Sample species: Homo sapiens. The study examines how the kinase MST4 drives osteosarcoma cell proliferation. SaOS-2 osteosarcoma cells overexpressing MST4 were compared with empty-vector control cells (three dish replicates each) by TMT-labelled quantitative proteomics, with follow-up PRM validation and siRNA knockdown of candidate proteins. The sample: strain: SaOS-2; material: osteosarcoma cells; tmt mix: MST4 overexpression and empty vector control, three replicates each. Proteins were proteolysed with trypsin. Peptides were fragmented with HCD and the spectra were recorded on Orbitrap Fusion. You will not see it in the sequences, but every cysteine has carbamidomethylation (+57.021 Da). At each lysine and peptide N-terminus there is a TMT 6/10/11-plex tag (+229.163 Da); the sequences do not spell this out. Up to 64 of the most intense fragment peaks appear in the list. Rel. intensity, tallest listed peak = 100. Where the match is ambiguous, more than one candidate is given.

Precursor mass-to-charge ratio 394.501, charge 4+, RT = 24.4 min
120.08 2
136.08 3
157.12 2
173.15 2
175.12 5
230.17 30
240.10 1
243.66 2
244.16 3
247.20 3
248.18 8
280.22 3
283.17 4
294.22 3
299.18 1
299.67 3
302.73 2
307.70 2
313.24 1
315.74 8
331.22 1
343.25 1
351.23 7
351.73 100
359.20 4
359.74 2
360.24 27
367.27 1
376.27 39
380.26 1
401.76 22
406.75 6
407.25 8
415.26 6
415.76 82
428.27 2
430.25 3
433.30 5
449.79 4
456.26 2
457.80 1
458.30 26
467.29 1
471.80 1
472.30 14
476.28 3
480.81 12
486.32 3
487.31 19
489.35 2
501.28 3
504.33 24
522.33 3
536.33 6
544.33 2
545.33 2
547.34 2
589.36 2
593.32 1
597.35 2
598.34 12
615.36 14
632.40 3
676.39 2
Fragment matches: 376.27: y1; 504.33: y2; 632.40: y3; 294.22: b1 2+; 351.73: b2 2+; 415.76: b3 2+; 472.30: b4 2+; 536.33: b5 2+; 486.32: y2-H2O; 487.31: y2-NH3; 244.16: y2-NH3 2+; 615.36: y3-NH3; 406.75: b3-H2O 2+; 407.25: b3-NH3 2+; 230.17: cleaved tag
ID: KDQLQQK [high, 85%]; alternatively KENIQQK [very low, 15%]
The fragments do not clearly separate these candidates.
Mods: only the fixed ones
Molecular formula: C61[13C]12H126N15[15N]3O19
Theoretical neutral mass: 1573.9760 Da
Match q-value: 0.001
From protein: WD repeat-containing protein 18 (WDR18, Q9BV38)
Protein positions: 70-76
Species: Homo sapiens